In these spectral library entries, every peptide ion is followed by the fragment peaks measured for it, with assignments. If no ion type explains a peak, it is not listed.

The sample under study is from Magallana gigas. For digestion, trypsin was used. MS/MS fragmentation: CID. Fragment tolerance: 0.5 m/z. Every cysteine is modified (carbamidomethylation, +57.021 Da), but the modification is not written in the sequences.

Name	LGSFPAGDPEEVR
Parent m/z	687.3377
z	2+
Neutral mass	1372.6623
274.23[5.9] [y2+];
377.34[10.3] [a4+];
387.32[9.6] [b4-H2O+];
405.32[6.3] [b4+];
485.43[37.6] [y9++];
555.36[7.8] [b6-H2O+];
558.91[22.5] [y10++];
593.56[9.9] [y11-H2O++];
629.40[32.2] [y5+];
630.51[9.6] [y5+ isotope];
678.52[89.6] [precursor-H2O++];
745.44[11.6] [b8+];
801.43[14.7] [y7+];
872.34[9.9] [y8+];
873.49[6.7] [y8+ isotope];
969.48[100.0] [y9+];
970.49[37.8] [y9+ isotope];
1100.55[6.2] [b11+]
//
Conf.: 0.99